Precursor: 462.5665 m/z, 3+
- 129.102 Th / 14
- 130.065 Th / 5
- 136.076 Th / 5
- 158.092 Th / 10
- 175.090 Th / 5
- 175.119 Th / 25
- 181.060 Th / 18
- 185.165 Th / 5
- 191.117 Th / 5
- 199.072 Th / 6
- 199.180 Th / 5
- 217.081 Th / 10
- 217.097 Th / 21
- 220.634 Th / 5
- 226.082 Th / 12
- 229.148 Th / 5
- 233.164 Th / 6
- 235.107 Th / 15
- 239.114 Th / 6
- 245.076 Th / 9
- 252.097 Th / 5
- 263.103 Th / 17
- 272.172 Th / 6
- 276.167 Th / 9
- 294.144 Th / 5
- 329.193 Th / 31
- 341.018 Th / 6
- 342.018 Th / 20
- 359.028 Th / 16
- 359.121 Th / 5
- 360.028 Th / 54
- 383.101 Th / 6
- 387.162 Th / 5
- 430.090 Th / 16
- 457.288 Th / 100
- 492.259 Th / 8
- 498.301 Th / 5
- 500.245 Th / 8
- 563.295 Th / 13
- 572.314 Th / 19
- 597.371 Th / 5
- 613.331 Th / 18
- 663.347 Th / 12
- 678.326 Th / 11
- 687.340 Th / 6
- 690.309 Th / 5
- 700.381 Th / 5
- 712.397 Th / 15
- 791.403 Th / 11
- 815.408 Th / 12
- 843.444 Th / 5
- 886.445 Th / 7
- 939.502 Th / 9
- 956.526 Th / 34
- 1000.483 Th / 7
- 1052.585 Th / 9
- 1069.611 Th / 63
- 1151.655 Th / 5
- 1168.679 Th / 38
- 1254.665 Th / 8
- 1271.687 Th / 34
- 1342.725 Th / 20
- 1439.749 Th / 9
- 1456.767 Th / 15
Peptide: ENITHLDACITR
Posterior probability: 90%
Mods: none
Chemical formula: C57H96N18O20S
Calculated mass: 1384.6769 Da
Error: +0.6 ppm
Bonds covered: 6 of 11
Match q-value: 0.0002
Protein match: PTS system glucose-specific EIICBA component (ptsG, A0A0B6AIX7)
Observed mass: 1384.678 Da
Order not shown by the fragments: E1-H5, C9-I10
Identified fragments: 175.119 = y1 | 563.295 = y5 | 226.082 = b2-H2O | 791.403 = y7 | 678.326 = y6 | 158.092 = y1-NH3 | 276.167 = y2 | 492.259 = y4

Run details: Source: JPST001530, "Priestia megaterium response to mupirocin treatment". Organism: Priestia megaterium NBRC 15308 = ATCC 14581. Enzymatic digestion was performed using trypsin. Instrument = Q Exactive.